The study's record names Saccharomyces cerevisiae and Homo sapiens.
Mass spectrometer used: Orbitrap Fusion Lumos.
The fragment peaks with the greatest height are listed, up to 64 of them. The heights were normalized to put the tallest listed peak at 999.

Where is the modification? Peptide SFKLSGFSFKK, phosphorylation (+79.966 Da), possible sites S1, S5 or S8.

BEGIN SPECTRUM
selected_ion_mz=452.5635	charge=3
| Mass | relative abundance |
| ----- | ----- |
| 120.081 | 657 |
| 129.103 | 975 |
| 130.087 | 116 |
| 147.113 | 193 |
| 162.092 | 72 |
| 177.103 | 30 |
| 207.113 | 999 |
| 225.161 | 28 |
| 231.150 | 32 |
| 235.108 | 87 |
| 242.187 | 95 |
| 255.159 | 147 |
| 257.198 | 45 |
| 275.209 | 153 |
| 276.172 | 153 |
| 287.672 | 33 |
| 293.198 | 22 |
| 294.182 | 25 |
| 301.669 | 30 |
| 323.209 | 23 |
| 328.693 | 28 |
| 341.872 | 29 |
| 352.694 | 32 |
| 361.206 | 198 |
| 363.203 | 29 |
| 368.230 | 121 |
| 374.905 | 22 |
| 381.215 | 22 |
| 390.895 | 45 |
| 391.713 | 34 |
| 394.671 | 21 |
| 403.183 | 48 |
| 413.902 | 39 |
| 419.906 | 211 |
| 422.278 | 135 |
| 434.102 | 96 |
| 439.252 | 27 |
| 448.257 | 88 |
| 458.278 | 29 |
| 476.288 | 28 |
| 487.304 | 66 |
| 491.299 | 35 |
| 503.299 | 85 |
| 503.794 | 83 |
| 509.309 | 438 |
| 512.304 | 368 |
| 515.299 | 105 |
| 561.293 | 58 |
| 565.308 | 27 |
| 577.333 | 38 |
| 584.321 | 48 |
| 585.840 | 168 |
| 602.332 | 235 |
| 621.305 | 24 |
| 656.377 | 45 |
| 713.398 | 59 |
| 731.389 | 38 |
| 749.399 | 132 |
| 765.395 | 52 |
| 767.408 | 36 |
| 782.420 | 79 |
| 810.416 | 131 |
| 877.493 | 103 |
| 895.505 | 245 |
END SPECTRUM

With the modification on S5 there is a fit to y4++ at 255.159, y4 at 509.309 and y6 at 713.398; with it on S8 there is not. S5, not S1, is consistent with b2 at 235.108, b3 at 363.203 and y9++ at 561.293. Site = S5; peptide = SFKLS[+79.9663]GFSFKK.

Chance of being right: 99%
Peak assignments:
F immonium: 120.081
y1-H2O: 129.103
y1-NH3: 130.087
y1: 147.113
a2: 207.113
b2: 235.108
internal KL: 242.187
y4++: 255.159
y2-H2O: 257.198
y2: 275.209
internal FK: 276.172
b6-H3PO4++: 301.669
y5++: 328.693
b3: 363.203
y7-H3PO4++: 391.713
prec-H3PO4+++: 419.906
y3: 422.278
y8-H3PO4++: 448.257
b4-H2O: 458.278
b4: 476.288
y4-H2O: 491.299
y4: 509.309
y9-H3PO4++: 512.304
y9++: 561.293
y10-H3PO4++: 585.840
b6-H3PO4: 602.332
y5: 656.377
y6: 713.398
b7-H3PO4: 749.399
y7-H3PO4: 782.420
y8-H3PO4: 895.505